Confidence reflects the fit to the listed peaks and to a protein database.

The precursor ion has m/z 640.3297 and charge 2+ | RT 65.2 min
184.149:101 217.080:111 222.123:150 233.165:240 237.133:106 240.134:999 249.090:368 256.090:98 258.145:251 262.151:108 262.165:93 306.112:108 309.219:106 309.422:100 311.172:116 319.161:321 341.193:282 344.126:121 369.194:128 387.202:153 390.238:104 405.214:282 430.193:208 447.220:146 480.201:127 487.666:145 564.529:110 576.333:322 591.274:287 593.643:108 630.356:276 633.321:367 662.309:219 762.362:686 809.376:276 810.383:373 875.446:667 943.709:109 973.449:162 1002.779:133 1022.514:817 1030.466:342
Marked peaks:
  319.161 y3 +GDK
  447.220 y4 +Q
  633.321 y6 +SV
  762.362 y7 +E
  875.446 y8 +I
  1022.514 y9 +F
  258.145 b2 +EK
  405.214 b3 +F
  430.193 y4-NH3
  240.134 b2-H2O
  387.202 b3-H2O
  217.080 internal-ES
Match: EKFIESVQGDK (0.99)
PTMs: none
Formula: C56H90N14O20
Theoretical neutral mass: 1278.6456 Da
Mass error: -0.6 ppm
Share of listed intensity explained: 49%
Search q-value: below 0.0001
Taxon: Chlorobaculum tepidum

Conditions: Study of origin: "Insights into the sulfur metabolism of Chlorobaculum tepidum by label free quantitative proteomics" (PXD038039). This sample is of Chlorobaculum tepidum TLS origin. Label-free proteomics of the green sulfur bacterium Chlorobaculum tepidum at different metabolic states: sulfur production (10 h), start (20 h) and end (40 h) of sulfur consumption after incubation. Whole cell lysates and purified extracellular sulfur globules were analysed. Conditions of this sample: material: whole cell lysate; time: 40 hours post incubation. The peptides come from proteins digested with trypsin. The experiment used HCD for fragmentation.